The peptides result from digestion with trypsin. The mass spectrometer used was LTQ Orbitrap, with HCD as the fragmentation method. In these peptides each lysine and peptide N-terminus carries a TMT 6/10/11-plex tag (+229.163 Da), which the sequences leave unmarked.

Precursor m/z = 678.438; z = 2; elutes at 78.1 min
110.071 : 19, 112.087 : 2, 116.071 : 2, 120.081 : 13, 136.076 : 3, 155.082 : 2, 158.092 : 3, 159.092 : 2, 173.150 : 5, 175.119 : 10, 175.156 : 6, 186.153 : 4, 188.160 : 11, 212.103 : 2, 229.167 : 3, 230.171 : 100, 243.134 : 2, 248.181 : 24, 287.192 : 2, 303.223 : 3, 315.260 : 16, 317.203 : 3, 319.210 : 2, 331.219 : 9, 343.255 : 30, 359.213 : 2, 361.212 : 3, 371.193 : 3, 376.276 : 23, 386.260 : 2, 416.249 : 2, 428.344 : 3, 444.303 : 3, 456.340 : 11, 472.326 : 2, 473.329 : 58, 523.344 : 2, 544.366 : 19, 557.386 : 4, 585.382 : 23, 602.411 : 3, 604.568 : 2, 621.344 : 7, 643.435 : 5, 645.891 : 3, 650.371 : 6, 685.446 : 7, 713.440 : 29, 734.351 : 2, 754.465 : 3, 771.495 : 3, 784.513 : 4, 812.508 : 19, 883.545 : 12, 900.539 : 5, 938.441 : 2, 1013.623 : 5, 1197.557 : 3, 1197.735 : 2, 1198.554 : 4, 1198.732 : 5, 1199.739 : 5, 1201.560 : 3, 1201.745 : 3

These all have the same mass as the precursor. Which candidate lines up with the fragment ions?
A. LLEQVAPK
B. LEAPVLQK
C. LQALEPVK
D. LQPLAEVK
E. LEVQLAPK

A fits best. Number of matched b and y ions: 13 for A, 3 for B, 3 for C, 3 for D and 7 for E.

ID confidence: 99%
Peak assignments: 230.171 whole tag; 243.134 internal LE; 315.260 a1; 343.255 b1; 371.193 internal LEQ; 376.276 y1; 428.344 a2; 456.340 b2; 473.329 y2; 544.366 y3; 557.386 a3; 585.382 b3; 643.435 y4; 685.446 a4; 713.440 b4; 754.465 y5-NH3; 771.495 y5; 784.513 a5; 812.508 b5; 883.545 b6; 900.539 y6; 1013.623 y7